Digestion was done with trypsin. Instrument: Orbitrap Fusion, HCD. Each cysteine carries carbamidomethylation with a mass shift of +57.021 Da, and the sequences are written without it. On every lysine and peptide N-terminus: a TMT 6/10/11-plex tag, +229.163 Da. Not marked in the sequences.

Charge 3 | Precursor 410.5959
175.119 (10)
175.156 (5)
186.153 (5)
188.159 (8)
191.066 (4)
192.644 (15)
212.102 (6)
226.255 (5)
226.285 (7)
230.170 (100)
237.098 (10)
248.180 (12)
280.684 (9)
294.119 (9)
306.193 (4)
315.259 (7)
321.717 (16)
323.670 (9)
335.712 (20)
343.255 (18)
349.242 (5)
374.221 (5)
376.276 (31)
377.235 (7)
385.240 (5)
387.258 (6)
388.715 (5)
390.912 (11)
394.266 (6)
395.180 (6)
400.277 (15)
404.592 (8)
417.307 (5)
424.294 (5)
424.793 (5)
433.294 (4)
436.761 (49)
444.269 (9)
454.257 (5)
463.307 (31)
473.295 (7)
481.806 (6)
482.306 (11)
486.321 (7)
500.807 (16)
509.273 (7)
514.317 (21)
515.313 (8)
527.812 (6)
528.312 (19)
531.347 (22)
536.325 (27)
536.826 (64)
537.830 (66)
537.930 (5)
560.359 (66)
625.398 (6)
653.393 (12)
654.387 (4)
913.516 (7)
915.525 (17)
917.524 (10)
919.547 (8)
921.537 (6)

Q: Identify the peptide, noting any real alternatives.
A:
1. LGNRPSK | 0.99

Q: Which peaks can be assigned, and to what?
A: 230.170 -> whole tag, 280.684 -> y3(2+), 315.259 -> a1, 335.712 -> b4(2+), 343.255 -> b1, 376.276 -> y1, 400.277 -> b2, 404.592 -> p-18(3+), 444.269 -> y6(2+), 463.307 -> y2, 486.321 -> a3, 514.317 -> b3, 560.359 -> y3, 653.393 -> b4-17